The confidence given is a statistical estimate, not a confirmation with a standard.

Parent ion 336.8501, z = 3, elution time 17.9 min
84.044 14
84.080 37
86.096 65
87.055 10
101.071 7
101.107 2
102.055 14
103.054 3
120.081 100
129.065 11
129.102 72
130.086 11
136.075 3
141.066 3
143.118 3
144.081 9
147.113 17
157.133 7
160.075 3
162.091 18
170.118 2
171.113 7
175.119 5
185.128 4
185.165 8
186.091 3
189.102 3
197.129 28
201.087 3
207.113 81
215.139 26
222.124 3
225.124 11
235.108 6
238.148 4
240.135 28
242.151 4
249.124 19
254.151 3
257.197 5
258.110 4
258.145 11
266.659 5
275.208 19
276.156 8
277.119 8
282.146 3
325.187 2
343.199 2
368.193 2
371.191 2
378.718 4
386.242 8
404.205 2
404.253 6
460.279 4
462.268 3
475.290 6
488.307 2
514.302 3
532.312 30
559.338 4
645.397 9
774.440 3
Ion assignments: 147.113 y1 +K, 275.208 y2 +K, 404.253 y3 +E, 475.290 y4 +A, 238.148 y4++, 532.312 y5 +G, 266.659 y5++, 645.397 y6 +L, 774.440 y7 +E, 235.108 b2 +SF, 129.102 y1-H2O, 130.086 y1-NH3, 257.197 y2-H2O, 386.242 y3-H2O, 514.302 y5-H2O, 258.145 y5-NH3++, 378.718 y7-H2O++, 207.113 a2, 101.071 int(GA-CO), 129.065 int(GA), 143.118 int(LG-CO), 171.113 int(LG), 201.087 int(AE), 242.151 int(LGA), 249.124 int(FE-CO), 258.110 int(GAE), 277.119 int(FE), 371.191 int(ELGA), 84.044 imm. E-H2O, 84.080 imm. K-NH3, 86.096 imm. L/I, 101.107 imm. K, 102.055 imm. E, 120.081 imm. F
Proposed sequence: SFELGAEKK 0.99
Share of listed intensity explained: 74%
Cleavages seen: 7 of 8
From protein: Ribosomal protein RPL44 (RPL44, A0A125YNY1)
Protein positions: 90-98
Organism: Toxoplasma gondii

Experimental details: The material is from Toxoplasma gondii ME49. Experimental condition: strain: ME49; extract: in-gel tryptic digest. The peptides come from proteins digested with trypsin. Instrument for these spectra: Orbitrap Eclipse.